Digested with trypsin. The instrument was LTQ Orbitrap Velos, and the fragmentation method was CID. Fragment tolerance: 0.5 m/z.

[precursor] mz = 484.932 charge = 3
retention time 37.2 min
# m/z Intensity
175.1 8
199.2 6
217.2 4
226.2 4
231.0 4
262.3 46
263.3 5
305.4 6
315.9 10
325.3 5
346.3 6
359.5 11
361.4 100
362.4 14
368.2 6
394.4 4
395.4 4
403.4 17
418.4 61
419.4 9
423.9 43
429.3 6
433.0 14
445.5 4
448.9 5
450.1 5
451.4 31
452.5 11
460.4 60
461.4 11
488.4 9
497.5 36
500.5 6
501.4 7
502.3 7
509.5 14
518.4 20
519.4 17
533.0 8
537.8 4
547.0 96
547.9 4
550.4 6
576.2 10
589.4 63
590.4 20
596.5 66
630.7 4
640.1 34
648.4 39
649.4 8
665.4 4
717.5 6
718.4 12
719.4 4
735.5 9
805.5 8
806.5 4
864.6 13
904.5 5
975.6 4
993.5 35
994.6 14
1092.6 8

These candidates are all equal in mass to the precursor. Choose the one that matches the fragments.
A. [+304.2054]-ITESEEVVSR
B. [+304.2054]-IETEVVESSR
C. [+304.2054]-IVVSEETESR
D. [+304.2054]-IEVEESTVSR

Option A.

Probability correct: 0.99
Assignments: y3 (361.4); b7 2+ (547.0); b8 2+ (596.5); y5 (589.4); b1 (418.4); y4 (460.4); y2 (262.3); b5-H2O 2+ (423.9); b3 (648.4); b6 2+ (497.5); b6 (993.5); b9 2+ (640.1); y5 isotope (590.4); y9 2+ (518.4); y7 2+ (403.4); y3 isotope (362.4); y9-H2O 2+ (509.5); b6 isotope (994.6); b5 2+ (433.0); b5 (864.6); y6 (718.4); y4 isotope (461.4); b4 (735.5); b6-H2O 2+ (488.4); b1 isotope (419.4); y7 (805.5); b3 isotope (649.4); y1 (175.1); b7 (1092.6); b2-H2O (501.4); b4-H2O (717.5); y7-H2O 2+ (394.4); y6 isotope (719.4); y7 isotope (806.5); b6-H2O (975.6)